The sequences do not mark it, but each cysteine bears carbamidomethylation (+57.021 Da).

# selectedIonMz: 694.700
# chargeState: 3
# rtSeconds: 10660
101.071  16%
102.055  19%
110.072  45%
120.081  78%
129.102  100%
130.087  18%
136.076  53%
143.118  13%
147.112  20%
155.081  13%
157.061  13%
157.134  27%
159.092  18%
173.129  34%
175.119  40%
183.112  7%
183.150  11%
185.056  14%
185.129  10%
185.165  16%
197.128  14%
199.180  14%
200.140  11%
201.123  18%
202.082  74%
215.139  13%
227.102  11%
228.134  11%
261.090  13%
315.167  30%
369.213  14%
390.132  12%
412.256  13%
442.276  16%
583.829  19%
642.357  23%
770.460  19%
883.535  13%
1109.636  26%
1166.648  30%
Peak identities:
ion	m/z
y(1) +R	175.119
y(4) +LGP	442.276
y(6) +AE	642.357
y(7) +K	770.460
y(8) +L	883.535
y(10) +PE	1109.636
y(11) +G	1166.648
y(11)²⁺	583.829
b(2) +SN	202.082
b(3) +L	315.167
b(2)-NH3	185.056
internal MEE	390.132
immonium E	102.055
Plausible peptides: {"SNLVMEELGPELKAELGPR": "99%"}
Theoretical neutral mass: 2081.0827 Da; Explained intensity: 35%; Bond coverage: 9 of 18; Protein's organism: Homo sapiens

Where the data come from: The sample analysed here came from Homo sapiens. Experimental condition: material: primary fibroblasts; treatment: interleukin 1-beta; extract: cytoplasmic fraction; method: Q Exactive, data-dependent, label-free. MS/MS fragmentation: HCD.